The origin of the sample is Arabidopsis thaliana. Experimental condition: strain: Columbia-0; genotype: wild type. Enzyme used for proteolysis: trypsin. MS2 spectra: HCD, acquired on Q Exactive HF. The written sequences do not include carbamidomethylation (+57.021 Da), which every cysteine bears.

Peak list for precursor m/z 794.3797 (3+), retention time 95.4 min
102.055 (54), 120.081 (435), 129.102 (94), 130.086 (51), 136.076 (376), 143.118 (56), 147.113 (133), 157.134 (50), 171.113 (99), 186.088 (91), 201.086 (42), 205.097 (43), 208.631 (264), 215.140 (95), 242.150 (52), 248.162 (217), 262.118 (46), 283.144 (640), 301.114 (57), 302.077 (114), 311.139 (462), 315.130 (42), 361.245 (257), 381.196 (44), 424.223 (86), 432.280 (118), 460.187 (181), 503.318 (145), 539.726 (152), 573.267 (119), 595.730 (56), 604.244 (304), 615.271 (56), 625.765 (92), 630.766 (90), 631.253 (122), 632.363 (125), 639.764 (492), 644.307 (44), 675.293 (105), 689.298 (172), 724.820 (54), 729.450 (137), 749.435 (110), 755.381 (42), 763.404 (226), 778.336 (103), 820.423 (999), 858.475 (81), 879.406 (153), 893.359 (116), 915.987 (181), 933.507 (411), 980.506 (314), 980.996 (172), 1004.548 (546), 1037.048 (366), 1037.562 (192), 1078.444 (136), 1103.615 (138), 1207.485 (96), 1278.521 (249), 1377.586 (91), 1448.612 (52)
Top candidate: GFCHLYDGQEAVAIGMEAAITK
Reliability: confident
Modified residues: only the fixed ones
Calculated mass: 2380.1192 Da
Intensity explained: 64%
Identified fragments:
y1	147.113
y2	248.162
y3	361.245
y4	432.280
y5	503.318
y6	632.363
y7	763.404
y8	820.423
y9	933.507
y10	1004.548
y11	1103.615
b2	205.097
b5	615.271
b6	778.336
b7	893.359
b9	1078.444
b9²⁺	539.726
b10	1207.485
b10²⁺	604.244
b11	1278.521
b11²⁺	639.764
b12	1377.586
b12²⁺	689.298
b13	1448.612
b13²⁺	724.820
y1-H2O	129.102
y1-NH3	130.086
b10-NH3²⁺	595.730
b11-H2O²⁺	630.766
b11-NH3²⁺	631.253
int AV-CO	143.118
int AV	171.113
int GQ	186.088
int EA	201.086
int IT	215.140
int AVA	242.150
int DGQ	301.114
int GQE	315.130
immonium E	102.055
immonium F	120.081
immonium Y	136.076